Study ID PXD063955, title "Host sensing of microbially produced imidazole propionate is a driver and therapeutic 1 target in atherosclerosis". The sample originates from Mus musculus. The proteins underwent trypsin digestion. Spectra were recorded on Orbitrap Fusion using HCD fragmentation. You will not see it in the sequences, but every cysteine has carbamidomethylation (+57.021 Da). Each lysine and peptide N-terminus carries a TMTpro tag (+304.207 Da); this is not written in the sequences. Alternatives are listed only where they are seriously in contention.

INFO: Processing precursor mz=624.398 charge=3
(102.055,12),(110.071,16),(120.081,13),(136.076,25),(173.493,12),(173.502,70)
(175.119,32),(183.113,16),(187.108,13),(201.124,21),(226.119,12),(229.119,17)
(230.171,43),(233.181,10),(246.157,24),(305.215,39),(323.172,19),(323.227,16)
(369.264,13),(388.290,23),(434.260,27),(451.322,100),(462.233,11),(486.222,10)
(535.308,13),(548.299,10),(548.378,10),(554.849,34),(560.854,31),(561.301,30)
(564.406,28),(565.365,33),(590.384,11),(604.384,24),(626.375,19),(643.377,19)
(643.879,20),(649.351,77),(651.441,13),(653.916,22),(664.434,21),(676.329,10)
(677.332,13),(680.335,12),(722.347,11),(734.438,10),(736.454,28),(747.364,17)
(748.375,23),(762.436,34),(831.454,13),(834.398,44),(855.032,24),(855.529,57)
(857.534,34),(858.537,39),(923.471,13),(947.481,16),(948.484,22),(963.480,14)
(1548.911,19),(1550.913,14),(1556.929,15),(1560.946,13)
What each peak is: 451.322 -> y1, 565.365 -> y2, 664.434 -> y3, 369.264 -> b1++, 554.849 -> b4++, 604.384 -> b5++, 653.916 -> b6++, 102.055 -> Imm-E, 305.215 -> tag ion
Rank 1: KLEEVVNK
Est. probability: 99%
Mods: only the fixed ones; Molecular formula: C66[13C]21H150N14[15N]6O23; Calculated monoisotopic mass: 1870.1709 Da; Backbone bonds with an ion: 5 of 7; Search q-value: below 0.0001; Protein match: Zinc finger CCCH domain-containing protein 15 (Zc3h15, Q3TIV5); Position in protein: 157-164; Species: Mus musculus